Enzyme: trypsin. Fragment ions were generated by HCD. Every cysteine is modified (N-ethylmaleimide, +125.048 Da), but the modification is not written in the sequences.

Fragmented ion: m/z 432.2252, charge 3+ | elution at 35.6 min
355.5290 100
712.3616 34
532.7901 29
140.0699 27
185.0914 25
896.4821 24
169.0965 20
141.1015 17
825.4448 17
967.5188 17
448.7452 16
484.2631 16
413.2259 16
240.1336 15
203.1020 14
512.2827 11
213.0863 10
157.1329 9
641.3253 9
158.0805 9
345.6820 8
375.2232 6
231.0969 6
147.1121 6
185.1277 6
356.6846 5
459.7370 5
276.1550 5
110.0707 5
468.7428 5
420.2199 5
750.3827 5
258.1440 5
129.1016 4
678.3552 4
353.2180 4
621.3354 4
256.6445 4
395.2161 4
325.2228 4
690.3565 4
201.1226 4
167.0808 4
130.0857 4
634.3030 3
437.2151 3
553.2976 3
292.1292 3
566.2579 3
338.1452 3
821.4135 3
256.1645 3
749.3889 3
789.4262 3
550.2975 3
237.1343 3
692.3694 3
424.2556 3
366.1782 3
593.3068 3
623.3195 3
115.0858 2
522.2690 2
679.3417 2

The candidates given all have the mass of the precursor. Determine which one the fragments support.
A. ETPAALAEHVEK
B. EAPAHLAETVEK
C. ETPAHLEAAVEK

ETPAALAEHVEK (A). b and y ions that find a matching peak: 16 for A, 7 for B and 9 for C.

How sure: 99%
Annotation: 110.07: H immonium | 129.10: y(1)-18 | 130.09: y(1)-17 | 141.10: PA-28 internal | 147.11: y(1) | 157.13: AL-28 internal | 169.10: PA internal | 185.13: AL internal | 203.10: a(2) | 213.09: b(2)-18 | 231.10: b(2) | 237.13: HV internal | 240.13: PAA internal | 256.16: AAL internal | 256.64: y(4)^2 | 258.14: y(2)-18 | 276.16: y(2) | 338.15: AEH internal | 353.22: PAAL internal | 355.53: y(10)^3 | 356.68: y(6)^2 | 366.18: EHV internal | 375.22: y(3) | 413.23: y(7)^2 | 424.26: PAALA internal | 437.22: AEHV internal | 448.75: y(8)^2 | 484.26: y(9)^2 | 512.28: y(4) | 532.79: y(10)^2 | 553.30: PAALAE internal | 623.32: y(5)-18 | 641.33: y(5) | 712.36: y(6) | 825.44: y(7) | 896.48: y(8) | 967.52: y(9)